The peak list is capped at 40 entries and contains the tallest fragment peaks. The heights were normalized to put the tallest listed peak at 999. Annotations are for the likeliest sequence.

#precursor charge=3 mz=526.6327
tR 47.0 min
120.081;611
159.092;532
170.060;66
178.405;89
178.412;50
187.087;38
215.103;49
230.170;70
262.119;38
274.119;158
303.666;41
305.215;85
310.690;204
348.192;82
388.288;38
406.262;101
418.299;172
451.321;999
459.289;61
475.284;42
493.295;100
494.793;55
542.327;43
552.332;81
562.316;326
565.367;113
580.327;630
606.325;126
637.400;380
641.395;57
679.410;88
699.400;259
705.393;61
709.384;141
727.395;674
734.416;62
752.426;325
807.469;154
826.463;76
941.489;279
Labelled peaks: y1 +K[TMTpro] at 451.32, y2 +W at 637.40, y3 +D at 752.43, b1 +[TMTpro]-T at 406.26, b2 +S at 493.30, b3 +S at 580.33, b4 +F at 727.40, b5 +V at 826.46, b6 +D at 941.49, y2-NH3^2 at 310.69, y3-H2O at 734.42, b2-H2O at 475.28, b3-H2O at 562.32, b4-H2O at 709.38, a3 at 552.33, a4 at 699.40, int VD at 215.10, imm. F at 120.08, imm. W at 159.09, whole tag at 305.22
Candidate peptides:
- [TMTpro]-TSSFVDWK[TMTpro]	secure
Modified residues: a TMTpro tag on the N-terminus and a TMTpro tag on K8; Formula: C61[13C]14H114N12[15N]4O20; Monoisotopic mass: 1576.8746 Da; Precursor error: +1.0 ppm; Share of listed intensity explained: 79%; Protein match: AP-1 complex subunit sigma-3 (AP1S3, Q96PC3); Location: 46-53; Taxon: Homo sapiens; Order not fixed by the main ion series: none

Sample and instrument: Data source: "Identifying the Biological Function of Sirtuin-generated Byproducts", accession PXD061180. Sample from Homo sapiens. Experimental condition: strain: HCT116; material: cell lysate; extract: soluble fraction after 48-58 °C heat gradient; multiplexed treatments: water control, O-acetyl-ADP-ribose, ADP-ribose, nicotinamide, NAD, AMP (1 mM each). Digestion enzyme: trypsin. Spectra were recorded on Orbitrap Fusion Lumos using HCD fragmentation.